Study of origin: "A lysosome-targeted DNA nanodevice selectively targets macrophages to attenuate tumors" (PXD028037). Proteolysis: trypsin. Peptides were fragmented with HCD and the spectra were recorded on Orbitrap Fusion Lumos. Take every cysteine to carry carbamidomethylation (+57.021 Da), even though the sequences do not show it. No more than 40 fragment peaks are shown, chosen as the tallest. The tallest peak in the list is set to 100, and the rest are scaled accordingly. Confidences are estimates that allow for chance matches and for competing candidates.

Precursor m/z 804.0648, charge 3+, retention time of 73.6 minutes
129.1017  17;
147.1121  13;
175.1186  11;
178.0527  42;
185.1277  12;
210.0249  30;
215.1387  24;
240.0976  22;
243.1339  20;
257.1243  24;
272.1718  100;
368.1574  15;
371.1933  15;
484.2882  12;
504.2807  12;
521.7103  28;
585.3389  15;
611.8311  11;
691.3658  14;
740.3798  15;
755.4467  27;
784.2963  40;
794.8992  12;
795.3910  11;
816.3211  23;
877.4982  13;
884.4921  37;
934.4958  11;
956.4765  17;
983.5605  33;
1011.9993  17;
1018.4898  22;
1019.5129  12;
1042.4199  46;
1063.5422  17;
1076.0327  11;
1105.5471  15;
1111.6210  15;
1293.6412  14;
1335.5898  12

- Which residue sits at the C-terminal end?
  K, lysine.

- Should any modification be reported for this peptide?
  The answer is no.

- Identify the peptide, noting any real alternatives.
  LEQQCQQQQQQVEGLTHSLK, 99%

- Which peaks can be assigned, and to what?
  129.1017 = y1-H2O, 147.1121 = y1, 215.1387 = a2, 243.1339 = b2, 371.1933 = b3, 484.2882 = y4, 585.3389 = y5, 611.8311 = y11-NH3++, 755.4467 = y7, 884.4921 = y8, 956.4765 = y16++, 983.5605 = y9, 1011.9993 = y17-NH3++, 1076.0327 = y18-NH3++, 1111.6210 = y10

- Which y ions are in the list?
  y1, y4, y5, y7, y8, y9, y10 and y16.

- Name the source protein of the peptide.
  Nuclear mitotic apparatus protein 1 (Numa1, E9Q7G0), residues 1128 to 1147.